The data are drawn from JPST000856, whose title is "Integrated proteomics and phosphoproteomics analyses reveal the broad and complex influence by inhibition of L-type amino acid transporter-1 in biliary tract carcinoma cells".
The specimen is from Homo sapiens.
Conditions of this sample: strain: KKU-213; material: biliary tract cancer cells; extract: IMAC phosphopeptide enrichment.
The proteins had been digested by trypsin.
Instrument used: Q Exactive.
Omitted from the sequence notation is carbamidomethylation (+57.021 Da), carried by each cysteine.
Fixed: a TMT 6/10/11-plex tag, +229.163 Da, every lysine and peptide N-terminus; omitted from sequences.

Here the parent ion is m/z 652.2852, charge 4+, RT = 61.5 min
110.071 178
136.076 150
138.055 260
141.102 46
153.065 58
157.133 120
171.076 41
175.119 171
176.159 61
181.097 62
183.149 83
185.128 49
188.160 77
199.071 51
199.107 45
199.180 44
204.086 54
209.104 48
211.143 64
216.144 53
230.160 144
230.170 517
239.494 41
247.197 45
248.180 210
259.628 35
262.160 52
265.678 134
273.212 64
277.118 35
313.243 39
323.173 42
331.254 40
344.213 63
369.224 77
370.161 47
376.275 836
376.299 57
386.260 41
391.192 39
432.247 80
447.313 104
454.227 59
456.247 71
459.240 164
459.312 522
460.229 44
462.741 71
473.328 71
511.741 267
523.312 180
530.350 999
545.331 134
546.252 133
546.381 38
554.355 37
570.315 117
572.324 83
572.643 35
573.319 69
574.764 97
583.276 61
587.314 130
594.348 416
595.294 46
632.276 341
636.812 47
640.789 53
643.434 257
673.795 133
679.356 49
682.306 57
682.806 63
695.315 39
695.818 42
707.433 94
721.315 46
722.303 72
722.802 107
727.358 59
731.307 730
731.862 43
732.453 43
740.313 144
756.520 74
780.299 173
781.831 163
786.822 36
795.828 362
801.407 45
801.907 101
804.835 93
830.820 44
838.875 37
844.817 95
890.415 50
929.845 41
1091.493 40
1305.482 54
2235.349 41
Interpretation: NDREYDS(+79.97)GDT(+79.97)DEIIAM(+15.99)K (confidence 99%)
Modified residues: phosphorylation on S7, phosphorylation on T10 and oxidation on M16
Monoisotopic mass: 2605.1062 Da
Precursor error: +2.1 ppm
Intensity explained: 48%
Bond coverage: 8 of 16
Organism: Homo sapiens
Measured neutral mass: 2605.112 Da
Marked peaks:
136.076,Y immonium
230.160,y2-CH4SO²⁺
230.170,whole tag
262.160,y2²⁺
344.213,b1
376.275,y1
454.227,b5²⁺
459.240,b2
459.312,y2-CH4SO
511.741,b6²⁺
523.312,y2
530.350,y3-CH4SO
546.252,b7-H3PO4²⁺
574.764,b8-H3PO4²⁺
594.348,y3
632.276,b9-H3PO4²⁺
643.434,y4-CH4SO
707.433,y4
727.358,b4-NH3
756.520,y5-CH4SO
780.299,b11-H3PO4²⁺
844.817,b12-H3PO4²⁺
890.415,b5-NH3
1091.493,b7-H3PO4